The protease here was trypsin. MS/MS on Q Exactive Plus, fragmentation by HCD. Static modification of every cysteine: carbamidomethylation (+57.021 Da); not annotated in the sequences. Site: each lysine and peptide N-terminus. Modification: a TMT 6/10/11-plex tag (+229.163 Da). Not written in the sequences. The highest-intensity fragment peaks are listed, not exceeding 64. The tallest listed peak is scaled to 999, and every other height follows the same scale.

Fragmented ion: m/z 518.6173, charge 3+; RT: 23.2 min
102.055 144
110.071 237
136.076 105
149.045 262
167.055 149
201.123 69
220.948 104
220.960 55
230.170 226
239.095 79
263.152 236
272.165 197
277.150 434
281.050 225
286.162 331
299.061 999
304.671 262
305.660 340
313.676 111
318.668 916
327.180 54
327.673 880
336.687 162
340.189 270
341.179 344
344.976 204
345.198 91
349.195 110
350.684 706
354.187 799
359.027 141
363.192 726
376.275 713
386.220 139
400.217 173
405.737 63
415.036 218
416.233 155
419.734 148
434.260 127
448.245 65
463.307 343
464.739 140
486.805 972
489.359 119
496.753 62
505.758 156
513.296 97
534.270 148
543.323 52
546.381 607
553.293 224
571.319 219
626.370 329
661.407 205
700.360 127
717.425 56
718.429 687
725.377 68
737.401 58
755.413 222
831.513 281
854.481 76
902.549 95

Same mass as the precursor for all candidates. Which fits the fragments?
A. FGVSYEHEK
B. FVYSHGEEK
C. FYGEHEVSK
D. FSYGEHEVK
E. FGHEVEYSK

E

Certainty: almost certain
Explained peaks: immonium E (102.06), immonium H (110.07), immonium Y (136.08), whole tag (230.17), b3(2+) (286.16), b4(2+) (350.68), y1 (376.28), b5(2+) (400.22), b2 (434.26), y2 (463.31), b6(2+) (464.74), a3 (543.32), b3 (571.32), y3 (626.37), b4 (700.36), y4-18 (737.40), y4 (755.41), y5 (854.48)
Looks chimeric with: DAHTALGDGIK (3+), giving b2 (416.23), y2 (489.36), y3 (546.38), b3 (553.29), y4 (661.41), y5 (718.43), b5 (725.38), y6 (831.51), y7 (902.55)